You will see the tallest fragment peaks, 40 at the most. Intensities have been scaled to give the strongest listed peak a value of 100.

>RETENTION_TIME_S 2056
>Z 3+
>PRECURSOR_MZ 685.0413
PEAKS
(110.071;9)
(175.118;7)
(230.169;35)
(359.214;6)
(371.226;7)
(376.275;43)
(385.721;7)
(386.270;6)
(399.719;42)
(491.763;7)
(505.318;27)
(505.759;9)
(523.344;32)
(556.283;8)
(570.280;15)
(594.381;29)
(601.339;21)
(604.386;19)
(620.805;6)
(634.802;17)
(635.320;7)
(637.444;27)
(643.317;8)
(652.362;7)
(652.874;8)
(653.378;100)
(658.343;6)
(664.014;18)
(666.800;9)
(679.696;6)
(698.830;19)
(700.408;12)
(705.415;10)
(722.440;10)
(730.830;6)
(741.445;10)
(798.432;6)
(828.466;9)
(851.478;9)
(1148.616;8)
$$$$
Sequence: [+229.1629]-ELEVQGNGQQHVEK[+229.1629] (prob. 0.99)
Modified residues: a TMT 6/10/11-plex tag on the N-terminus and a TMT 6/10/11-plex tag on K14; Molecular formula: C82[13C]8H147N23[15N]2O29; Monoisotopic mass: 2052.1006 Da; Explained intensity: 31%; Bonds covered: 8 of 13
Annotated peaks: 376.275 y1, 505.318 y2, 604.386 y3, 741.445 y4, 371.226 y4++, 359.214 b1, 601.339 b3, 700.408 b4, 828.466 b5, 110.071 H immonium, 230.169 tag ion
Likely interfering peptide: [+229.1629]-RPAEDM[+15.9949]EEEQAFK[+229.1629] (3+, m/z 685.35): 523.344 y2, 594.381 y3, 722.440 y4, 798.432 b5, 851.478 y5

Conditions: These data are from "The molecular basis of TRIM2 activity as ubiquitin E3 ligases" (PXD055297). Species in the dataset: Homo sapiens and Mus musculus. Protein digestion was performed with trypsin. Fragmentation used: HCD.